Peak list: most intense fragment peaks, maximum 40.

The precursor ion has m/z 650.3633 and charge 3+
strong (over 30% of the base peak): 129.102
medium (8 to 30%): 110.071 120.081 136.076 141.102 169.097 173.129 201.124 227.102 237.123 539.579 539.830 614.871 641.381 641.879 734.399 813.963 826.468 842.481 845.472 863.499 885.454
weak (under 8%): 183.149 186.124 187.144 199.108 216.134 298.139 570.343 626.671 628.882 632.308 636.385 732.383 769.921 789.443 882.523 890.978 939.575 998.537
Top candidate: MKLLTHNLLSSHVRGVGS, low
Assignments: 885.454 is y9+ | 998.537 is y10+ | 732.383 is y14++ | 845.472 is y16++ | 570.343 is b5-NH3+ | 110.071 is Imm-H

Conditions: The study covers Escherichia coli and Homo sapiens. Recorded for this sample: strain: A549; material: cells. No digest: the peptides were measured without adding a protease. The instrument was Orbitrap Exploris 480, and the fragmentation method was HCD.